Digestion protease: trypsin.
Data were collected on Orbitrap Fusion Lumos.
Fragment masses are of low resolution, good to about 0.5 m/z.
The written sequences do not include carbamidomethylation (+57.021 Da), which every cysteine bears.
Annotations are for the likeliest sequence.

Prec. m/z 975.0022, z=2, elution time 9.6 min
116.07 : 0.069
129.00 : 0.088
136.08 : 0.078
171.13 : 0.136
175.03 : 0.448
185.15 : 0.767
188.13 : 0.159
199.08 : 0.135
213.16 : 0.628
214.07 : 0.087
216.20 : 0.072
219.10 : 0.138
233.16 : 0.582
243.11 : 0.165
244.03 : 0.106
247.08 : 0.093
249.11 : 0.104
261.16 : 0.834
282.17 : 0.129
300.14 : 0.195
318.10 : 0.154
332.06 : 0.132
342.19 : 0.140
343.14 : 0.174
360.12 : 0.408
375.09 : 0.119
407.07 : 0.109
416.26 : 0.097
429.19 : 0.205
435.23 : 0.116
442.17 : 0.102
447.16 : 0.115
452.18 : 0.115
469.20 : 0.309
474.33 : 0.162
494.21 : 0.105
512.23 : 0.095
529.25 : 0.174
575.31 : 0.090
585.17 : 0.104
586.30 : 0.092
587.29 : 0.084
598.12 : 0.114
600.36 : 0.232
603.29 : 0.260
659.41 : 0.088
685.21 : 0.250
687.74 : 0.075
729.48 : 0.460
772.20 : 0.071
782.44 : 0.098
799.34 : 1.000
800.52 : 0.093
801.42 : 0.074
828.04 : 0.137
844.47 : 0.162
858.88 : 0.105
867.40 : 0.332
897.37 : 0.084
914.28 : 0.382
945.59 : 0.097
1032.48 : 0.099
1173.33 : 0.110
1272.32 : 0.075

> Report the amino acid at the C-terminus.
Arginine (R).

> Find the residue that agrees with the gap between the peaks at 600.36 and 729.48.
Peak-to-peak difference 129.12; matches glutamate (E), residue mass 129.04.

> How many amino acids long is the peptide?
Its length is 17 residues.

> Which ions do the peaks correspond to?
y1 +R: 175.03
y3 +LK: 416.26
y4 +L: 529.25
y5 +A: 600.36
y6 +E: 729.48
y7 +D: 844.47
y8 +T: 945.59
y9 +S: 1032.48
y12++ +NEV: 687.74
y15++ +PYV: 867.40
b2 +NT: 216.20
b5 +PYV: 575.31
y4-NH3: 512.23
b2-NH3: 199.08
a2: 188.13
imm(Y): 136.08

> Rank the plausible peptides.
{"NTPYVNEVSTDEALLKR": "99%"}

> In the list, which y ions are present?
y1, y3, y4, y5, y6, y7, y8, y9, y12 and y15.

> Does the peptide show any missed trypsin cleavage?
1 missed: after K16.

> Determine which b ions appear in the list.
b2 and b5.

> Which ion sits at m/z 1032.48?
At m/z 1032.48 the ion is y9, which denotes the last 9 residues (STDEALLKR), charge 1+.